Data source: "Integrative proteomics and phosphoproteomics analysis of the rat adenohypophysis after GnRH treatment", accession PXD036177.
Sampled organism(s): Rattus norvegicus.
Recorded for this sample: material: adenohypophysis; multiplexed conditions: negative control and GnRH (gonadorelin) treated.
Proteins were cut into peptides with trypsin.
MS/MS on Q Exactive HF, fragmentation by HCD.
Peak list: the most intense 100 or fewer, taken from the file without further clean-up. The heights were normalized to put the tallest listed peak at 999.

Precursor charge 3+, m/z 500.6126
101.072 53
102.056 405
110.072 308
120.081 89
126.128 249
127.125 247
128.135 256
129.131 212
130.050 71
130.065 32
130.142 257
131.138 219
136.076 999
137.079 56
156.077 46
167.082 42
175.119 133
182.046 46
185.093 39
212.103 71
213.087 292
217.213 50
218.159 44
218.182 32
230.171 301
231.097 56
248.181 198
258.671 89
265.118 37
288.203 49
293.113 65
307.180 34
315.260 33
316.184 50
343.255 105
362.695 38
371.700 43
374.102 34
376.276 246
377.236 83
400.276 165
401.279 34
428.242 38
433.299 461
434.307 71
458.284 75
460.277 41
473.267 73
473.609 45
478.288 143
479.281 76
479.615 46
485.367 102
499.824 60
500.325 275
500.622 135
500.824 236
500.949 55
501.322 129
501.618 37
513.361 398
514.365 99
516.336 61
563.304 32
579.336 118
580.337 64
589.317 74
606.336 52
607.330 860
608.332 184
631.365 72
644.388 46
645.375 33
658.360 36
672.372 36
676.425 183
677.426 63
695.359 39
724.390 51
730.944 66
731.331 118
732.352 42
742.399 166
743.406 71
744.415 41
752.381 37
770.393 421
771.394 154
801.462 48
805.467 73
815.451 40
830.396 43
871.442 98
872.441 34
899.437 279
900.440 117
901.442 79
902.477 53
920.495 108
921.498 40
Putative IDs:
#1 (+229.16)-LGIYEDM(+15.99)GK(+229.16) (99%)
Precursor error: +3.5 ppm
Matched intensity: 45%
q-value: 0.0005
Observed mass: 1498.816 Da
Peak labels:
ion	m/z
imm(E)	102.056
reporter	126.128
reporter	127.125
reporter	128.135
reporter	129.131
reporter	130.142
reporter	131.138
imm(Y)	136.076
imm(Y) M+1	137.079
whole tag	230.171
a1	315.260
b1	343.255
y1	376.276
b2	400.276
b2 M+1	401.279
y2	433.299
precursor-CH4SO+++	479.281
precursor-CH4SO+++ M+1	479.615
a3	485.367
b3	513.361
b3 M+1	514.365
y3-CH4SO	516.336
y3-NH3	563.304
y4-CH4SO	631.365
b4	676.425
b4 M+1	677.426
y4	695.359
b5	805.467
b6-H2O	902.477
b6	920.495
b6 M+1	921.498